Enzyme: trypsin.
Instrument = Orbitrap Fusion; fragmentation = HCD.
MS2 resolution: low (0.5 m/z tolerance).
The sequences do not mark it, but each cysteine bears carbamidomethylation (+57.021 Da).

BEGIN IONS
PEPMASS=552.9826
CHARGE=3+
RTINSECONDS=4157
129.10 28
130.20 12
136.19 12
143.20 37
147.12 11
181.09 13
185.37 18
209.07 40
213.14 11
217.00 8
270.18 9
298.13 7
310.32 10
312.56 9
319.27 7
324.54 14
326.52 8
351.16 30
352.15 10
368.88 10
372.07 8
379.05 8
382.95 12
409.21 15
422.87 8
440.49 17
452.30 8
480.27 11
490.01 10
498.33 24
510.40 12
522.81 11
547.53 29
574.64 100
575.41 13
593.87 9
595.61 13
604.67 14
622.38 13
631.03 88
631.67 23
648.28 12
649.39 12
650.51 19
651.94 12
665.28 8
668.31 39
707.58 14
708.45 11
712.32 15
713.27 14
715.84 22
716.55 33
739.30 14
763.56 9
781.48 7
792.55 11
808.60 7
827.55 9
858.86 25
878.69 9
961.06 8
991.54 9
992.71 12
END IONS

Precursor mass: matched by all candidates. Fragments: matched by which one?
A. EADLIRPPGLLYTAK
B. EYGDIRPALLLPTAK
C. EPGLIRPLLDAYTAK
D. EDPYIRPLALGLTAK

C, that is, EPGLIRPLLDAYTAK. Count of matched b and y ions: 7 for A, 3 for B, 10 for C and 3 for D.

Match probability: 99%
Explained peaks: y1-H2O = 129.10, Imm-Y = 136.19, y1 = 147.12, b2-H2O = 209.07, y3 = 319.27, y10++ = 574.64, y11++ = 631.03, b6-H2O = 648.28, b6-NH3 = 649.39, y6 = 668.31, y13++ = 715.84, b7 = 763.56, y7 = 781.48, y9 = 991.54